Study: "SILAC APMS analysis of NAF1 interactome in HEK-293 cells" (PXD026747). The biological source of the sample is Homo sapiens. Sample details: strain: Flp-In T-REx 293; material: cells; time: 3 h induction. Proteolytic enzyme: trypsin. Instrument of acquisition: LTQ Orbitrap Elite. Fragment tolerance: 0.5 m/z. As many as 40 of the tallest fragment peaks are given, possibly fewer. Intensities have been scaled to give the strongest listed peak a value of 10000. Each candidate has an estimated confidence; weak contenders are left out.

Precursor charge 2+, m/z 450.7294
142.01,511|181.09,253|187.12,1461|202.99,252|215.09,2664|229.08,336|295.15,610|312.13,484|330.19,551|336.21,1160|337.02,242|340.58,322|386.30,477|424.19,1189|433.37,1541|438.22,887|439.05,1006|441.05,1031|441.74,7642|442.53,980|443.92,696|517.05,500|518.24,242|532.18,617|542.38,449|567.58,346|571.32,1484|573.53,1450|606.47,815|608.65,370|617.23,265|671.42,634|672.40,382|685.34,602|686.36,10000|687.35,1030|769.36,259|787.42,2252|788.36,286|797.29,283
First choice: ITDFENR(+6) (high, 99%)
Mods: a heavy SILAC label on R7; Molecular formula: C32[13C]6H59N11O14; Theoretical neutral mass: 899.4444 Da; Error: -0.2 ppm; Intensity explained: 65%; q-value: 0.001; Taxon: Homo sapiens; Residues the ladder does not order: none
Labelled peaks:
- 686.36: y5
- 441.74: prec-H2O(2+)
- 215.09: b2
- 787.42: y6
- 571.32: y4
- 187.12: a2
- 424.19: y3
- 687.35: y5 M+1
- 295.15: y2
- 330.19: b3
- 312.13: b3-H2O
- 788.36: y6 M+1
- 769.36: y6-H2O
- 181.09: y1